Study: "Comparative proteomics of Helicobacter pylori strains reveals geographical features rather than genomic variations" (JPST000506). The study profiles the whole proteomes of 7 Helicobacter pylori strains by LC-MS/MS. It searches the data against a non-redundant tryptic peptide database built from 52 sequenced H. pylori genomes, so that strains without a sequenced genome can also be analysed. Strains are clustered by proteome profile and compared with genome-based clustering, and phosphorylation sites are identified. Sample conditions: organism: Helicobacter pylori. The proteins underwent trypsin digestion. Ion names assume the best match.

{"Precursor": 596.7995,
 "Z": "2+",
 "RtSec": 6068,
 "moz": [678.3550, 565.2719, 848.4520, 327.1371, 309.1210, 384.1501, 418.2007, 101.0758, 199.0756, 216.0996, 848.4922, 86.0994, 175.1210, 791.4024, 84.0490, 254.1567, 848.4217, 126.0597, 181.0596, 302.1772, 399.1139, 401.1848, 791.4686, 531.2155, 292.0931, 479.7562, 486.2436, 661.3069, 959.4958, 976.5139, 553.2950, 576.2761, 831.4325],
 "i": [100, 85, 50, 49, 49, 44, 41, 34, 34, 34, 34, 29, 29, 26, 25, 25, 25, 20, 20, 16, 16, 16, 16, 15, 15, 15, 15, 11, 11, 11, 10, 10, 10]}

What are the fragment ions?
ion	m/z
y1	175.1210
b4-H2O	384.1501
y3-NH3	401.1848
y3	418.2007
y8-H2O²⁺	479.7562
y4	565.2719
y5	678.3550
y7-NH3	831.4325
y7	848.4520
y8-NH3	959.4958
y8	976.5139

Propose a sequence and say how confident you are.
ESQGIIFNER
Confidence: 99%
Could also be: nothing close

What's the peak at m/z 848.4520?
m/z 848.4520 is identified as y7, representing the last 7 residues (GIIFNER), charge 1+.

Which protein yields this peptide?
Polyribonucleotide nucleotidyltransferase (pnp, A0AAD1DBD3, Helicobacter pylori), residues 235 to 244; it is shared, with other genes numbering 2.

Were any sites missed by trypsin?
There are none.

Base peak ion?
Assignment for m/z 678.3550: y5, i.e. the last 5 residues (IFNER), charge 1+.